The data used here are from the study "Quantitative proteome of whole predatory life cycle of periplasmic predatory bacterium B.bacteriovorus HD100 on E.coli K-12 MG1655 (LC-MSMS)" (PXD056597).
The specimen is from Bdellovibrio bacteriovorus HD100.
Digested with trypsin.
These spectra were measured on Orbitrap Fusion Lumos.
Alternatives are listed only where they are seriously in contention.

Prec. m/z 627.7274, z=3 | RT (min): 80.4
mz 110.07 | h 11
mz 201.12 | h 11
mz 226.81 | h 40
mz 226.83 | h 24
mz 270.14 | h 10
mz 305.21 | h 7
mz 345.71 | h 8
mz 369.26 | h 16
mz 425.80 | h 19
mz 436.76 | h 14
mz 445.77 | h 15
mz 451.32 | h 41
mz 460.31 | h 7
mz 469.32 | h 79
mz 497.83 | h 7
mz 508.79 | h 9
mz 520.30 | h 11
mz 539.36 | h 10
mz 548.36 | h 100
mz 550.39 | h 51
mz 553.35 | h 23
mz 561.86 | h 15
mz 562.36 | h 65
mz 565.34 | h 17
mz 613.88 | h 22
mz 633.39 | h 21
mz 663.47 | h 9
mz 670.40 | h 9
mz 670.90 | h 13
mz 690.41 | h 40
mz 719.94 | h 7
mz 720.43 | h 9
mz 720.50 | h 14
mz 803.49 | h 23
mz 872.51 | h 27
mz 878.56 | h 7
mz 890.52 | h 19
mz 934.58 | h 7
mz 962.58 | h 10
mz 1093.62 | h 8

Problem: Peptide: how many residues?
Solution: The peptide has 14 residues.

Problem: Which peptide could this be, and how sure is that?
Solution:
* (tmtpro)-GTGLGLSISAGIVK(tmtpro) [secure]

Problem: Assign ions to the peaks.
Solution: 305.21 (tag ion), 451.32 (y1+), 520.30 (b3+), 550.39 (y2+), 633.39 (b4+), 663.47 (y3+), 690.41 (b5+), 803.49 (b6+), 872.51 (b7-H2O+), 878.56 (y6+), 890.52 (b7+)